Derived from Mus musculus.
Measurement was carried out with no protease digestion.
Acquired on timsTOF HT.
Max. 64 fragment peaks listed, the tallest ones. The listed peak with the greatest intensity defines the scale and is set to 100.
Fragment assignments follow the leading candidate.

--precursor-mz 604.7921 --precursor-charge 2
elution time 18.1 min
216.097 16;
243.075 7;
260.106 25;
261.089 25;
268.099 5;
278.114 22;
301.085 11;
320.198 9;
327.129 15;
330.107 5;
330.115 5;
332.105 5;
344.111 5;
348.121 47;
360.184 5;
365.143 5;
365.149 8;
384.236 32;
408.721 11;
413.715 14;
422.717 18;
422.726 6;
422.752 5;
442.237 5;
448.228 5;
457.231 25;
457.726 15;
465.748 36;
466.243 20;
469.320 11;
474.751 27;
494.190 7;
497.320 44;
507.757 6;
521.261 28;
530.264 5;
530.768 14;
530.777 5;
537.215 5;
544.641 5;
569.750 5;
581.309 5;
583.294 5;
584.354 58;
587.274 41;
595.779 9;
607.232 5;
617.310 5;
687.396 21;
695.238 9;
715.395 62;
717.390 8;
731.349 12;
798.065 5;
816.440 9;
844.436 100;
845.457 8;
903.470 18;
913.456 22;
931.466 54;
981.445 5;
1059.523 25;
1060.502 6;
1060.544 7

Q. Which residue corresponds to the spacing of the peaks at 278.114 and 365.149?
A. The interval measures 87.035 and matches serine (S), residue mass 87.032.

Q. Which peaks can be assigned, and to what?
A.
844.436: b7
715.395: b6
584.354: b5
931.466: b8
348.121: y3-NH3
497.320: b4
384.236: b3
521.261: b9-H2O++
261.089: y2-NH3
457.231: b8-H2O++
1059.523: b9
260.106: y2-H2O
913.456: b8-H2O
278.114: y2
687.396: a6
466.243: b8++
422.717: b7++
903.470: a8
216.097: SQ internal
457.726: b8-NH3++
413.715: b7-H2O++
695.238: y6-NH3
816.440: a7
595.779: precursor-H2O++
365.149: y3
494.190: y4
607.232: y5-H2O
530.264: b9++
981.445: y8

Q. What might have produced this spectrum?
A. LNRISMESQM
Est. probability: 99%

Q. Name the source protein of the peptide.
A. Inward rectifier potassium channel 16 (Kcnj16, Q9Z307), residues 410 to 419.